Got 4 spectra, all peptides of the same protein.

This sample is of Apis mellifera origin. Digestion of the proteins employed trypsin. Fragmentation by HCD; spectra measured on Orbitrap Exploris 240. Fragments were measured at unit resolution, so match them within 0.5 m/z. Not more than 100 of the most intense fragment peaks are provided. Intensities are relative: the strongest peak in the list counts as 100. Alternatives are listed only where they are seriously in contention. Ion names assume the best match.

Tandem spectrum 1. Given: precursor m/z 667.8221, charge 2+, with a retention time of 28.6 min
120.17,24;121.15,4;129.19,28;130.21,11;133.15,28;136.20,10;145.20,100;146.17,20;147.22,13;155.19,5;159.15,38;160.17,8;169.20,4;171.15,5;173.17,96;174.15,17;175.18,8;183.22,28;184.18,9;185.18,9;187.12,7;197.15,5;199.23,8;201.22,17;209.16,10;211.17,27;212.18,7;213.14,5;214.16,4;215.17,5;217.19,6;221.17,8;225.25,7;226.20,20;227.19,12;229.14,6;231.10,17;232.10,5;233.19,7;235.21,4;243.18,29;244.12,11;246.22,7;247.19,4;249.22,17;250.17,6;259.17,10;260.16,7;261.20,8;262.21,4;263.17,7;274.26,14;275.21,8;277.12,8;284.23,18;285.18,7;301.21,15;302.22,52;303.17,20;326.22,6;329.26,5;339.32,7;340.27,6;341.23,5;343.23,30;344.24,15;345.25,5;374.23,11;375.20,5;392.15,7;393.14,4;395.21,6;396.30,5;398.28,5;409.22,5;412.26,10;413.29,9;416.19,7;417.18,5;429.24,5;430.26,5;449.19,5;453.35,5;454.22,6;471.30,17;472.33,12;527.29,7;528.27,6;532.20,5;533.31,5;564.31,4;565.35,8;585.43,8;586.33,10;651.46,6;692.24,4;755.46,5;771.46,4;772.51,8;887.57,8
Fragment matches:
  133.15 y1+ +N
  246.22 y2+ +I
  343.23 y3+ +P
  471.30 y4+ +K
  585.43 y5+ +N
  771.46 y6+ +W
  173.17 b2+ +TA
  302.22 b3+ +E
  449.19 b4+ +F
  564.31 b5+ +D
  229.14 y2-NH3+
  326.22 y3-NH3+
  453.35 y4-H2O+
  155.19 b2-H2O+
  284.23 b3-H2O+
  145.20 a2+
  274.26 a3+
  120.17 imm. F
  159.15 imm. W
Call: TAEFDWNKPIN
Est. probability: 99%

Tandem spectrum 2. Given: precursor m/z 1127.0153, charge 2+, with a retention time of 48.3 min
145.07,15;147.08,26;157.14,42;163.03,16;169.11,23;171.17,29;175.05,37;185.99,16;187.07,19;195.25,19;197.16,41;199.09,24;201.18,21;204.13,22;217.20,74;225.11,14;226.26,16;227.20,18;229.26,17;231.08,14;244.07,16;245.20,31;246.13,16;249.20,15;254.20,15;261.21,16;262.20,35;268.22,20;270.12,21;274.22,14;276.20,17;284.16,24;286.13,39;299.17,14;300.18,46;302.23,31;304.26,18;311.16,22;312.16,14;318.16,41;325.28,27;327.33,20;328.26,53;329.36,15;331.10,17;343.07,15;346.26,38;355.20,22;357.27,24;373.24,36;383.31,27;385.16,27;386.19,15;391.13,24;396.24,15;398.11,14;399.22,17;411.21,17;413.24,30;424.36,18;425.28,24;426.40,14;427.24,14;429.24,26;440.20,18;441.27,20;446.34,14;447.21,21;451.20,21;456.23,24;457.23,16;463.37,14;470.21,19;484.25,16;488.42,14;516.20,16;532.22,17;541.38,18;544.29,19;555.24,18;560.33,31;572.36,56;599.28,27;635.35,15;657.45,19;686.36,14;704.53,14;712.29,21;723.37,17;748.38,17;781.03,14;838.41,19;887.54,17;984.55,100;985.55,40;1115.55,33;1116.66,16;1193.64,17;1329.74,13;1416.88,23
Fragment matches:
  262.20 y2+ +DK
  425.28 y3+ +Y
  572.36 y4+ +F
  887.54 y7+ +SDI
  984.55 y8+ +P
  1115.55 y9+ +M
  1329.74 y11+ +TI
  175.05 b2+ +SS
  304.26 b3+ +E
  391.13 b4+ +S
  635.35 b6+ +PF
  245.20 y2-NH3+
  555.24 y4-NH3+
  157.14 b2-H2O+
  286.13 b3-H2O+
  373.24 b4-H2O+
  470.21 b5-H2O+
  276.20 a3+
  147.08 a2+ or y1+
  985.55 y8+ M+1
  1116.66 y9+ M+1
Call: SSESPFTTSTIMPSDIFYDK
Est. probability: 99%

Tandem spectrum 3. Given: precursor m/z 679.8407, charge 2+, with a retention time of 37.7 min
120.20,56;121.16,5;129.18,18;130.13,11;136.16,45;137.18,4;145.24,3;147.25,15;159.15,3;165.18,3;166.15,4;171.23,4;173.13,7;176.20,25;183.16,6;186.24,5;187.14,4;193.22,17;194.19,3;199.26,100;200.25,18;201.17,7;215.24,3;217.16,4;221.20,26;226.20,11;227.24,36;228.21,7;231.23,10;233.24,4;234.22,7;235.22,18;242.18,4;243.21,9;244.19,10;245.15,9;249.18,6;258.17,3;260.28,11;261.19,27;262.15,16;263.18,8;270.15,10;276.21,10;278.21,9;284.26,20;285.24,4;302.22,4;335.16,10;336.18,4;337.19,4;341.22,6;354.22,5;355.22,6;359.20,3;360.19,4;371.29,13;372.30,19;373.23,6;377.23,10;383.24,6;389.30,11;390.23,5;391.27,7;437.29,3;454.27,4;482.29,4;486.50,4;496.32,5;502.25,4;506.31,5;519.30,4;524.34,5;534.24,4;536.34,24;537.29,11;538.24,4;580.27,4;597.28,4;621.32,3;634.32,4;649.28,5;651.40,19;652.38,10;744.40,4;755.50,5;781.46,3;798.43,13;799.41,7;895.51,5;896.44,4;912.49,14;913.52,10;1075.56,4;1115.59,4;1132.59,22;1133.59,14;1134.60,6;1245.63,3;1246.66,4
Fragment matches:
  147.25 y1+ +K
  261.19 y2+ +N
  389.30 y3+ +Q
  536.34 y4+ +F
  651.40 y5+ +D
  798.43 y6+ +F
  912.49 y7+ +N
  1075.56 y8+ +Y
  1132.59 y9+ +G
  1245.63 y10+ +L
  227.24 b2+ +IL
  284.26 b3+ +G
  129.18 y1-H2O+
  243.21 y2-H2O+
  244.19 y2-NH3+
  371.29 y3-H2O+
  372.30 y3-NH3+
  519.30 y4-NH3+
  634.32 y5-NH3+
  781.46 y6-NH3+
  895.51 y7-NH3+
  1115.59 y9-NH3+
  199.26 a2+
  120.20 imm. F
  136.16 imm. Y
  373.23 y3-NH3+ M+1
  537.29 y4+ M+1
  652.38 y5+ M+1
  799.41 y6+ M+1
  896.44 y7-NH3+ M+1
  913.52 y7+ M+1
  1133.59 y9+ M+1
Call: ILGYNFDFQNK
Est. probability: 99%

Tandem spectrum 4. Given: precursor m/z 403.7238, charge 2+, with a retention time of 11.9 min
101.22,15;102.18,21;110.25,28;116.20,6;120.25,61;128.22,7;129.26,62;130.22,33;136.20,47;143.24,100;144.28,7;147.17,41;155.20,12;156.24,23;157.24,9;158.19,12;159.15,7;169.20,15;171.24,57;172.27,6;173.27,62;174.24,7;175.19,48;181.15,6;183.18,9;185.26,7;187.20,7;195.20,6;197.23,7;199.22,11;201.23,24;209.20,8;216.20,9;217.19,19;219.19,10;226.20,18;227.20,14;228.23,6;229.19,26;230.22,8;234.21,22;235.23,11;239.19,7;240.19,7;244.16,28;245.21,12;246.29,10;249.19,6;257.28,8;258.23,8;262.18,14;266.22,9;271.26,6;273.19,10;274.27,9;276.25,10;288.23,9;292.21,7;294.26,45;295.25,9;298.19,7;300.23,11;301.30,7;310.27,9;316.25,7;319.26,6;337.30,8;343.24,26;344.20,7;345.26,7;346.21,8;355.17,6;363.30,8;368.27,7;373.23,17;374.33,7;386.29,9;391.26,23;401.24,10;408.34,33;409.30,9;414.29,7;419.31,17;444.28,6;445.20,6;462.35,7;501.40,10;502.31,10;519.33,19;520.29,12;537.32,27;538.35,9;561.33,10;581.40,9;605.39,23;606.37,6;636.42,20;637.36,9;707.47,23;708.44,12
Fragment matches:
  147.17 y1+ +K
  294.26 y2+ +F
  408.34 y3+ +N
  537.32 y4+ +E
  636.42 y5+ +V
  707.47 y6+ +A
  171.24 b2+ +VA
  129.26 y1-H2O+
  276.25 y2-H2O+
  391.26 y3-NH3+
  519.33 y4-H2O+
  143.24 a2+
  120.25 imm. F
  409.30 y3+ M+1
  538.35 y4+ M+1
  637.36 y5+ M+1
  708.44 y6+ M+1
Call: VAVENFK
Est. probability: 99%

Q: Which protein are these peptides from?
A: Hexamerin 70c (Hex70c, A0A8U1C2Y4).

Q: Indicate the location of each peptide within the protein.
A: TAEFDWNKPIN (284-294), ILGYNFDFQNK (390-400), VAVENFK (476-482), SSESPFTTSTIMPSDIFYDK (563-582).

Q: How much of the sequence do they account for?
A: The peptides include 49 of the 686 residues of the protein (7%).